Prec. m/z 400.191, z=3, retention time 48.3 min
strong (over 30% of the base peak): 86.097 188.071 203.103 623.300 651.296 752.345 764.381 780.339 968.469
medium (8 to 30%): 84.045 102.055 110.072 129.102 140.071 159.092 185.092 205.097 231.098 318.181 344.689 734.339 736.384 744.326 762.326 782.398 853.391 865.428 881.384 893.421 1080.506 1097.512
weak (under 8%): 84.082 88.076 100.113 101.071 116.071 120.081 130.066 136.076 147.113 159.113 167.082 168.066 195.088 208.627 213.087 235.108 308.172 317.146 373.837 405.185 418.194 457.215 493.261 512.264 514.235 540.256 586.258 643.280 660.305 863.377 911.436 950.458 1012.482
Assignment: TEGRQDGHLW (prob. 99%)
Monoisotopic mass: 1197.5527 Da
Matched intensity: 37%
Bonds covered: 6 of 9
Stretches of unproven order: G3-D6
Peak labels:
m/z 205.097: y1
m/z 318.181: y2
m/z 512.264: y4
m/z 968.469: y8
m/z 1097.512: y9
m/z 231.098: b2
m/z 744.326: b7
m/z 881.384: b8
m/z 950.458: y8-H2O
m/z 540.256: y9-H2O^2
m/z 213.087: b2-H2O
m/z 863.377: b8-H2O
m/z 203.103: a2
m/z 853.391: a8
m/z 308.172: GHL internal
m/z 457.215: GRQD internal
m/z 84.045: imm E-H2O
m/z 86.097: imm L/I
m/z 101.071: imm Q
m/z 102.055: imm E
m/z 110.072: imm H
m/z 159.092: imm W

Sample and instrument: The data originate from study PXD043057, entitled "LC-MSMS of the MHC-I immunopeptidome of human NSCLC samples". The material is from Homo sapiens. Recorded for this sample: material: lung tumor tissue; clinical group: non-small cell lung carcinoma; extract: MHC class I immunoprecipitation (W6/32), eluted peptides. The peptides were measured without protease digestion. The data come from orbitrap.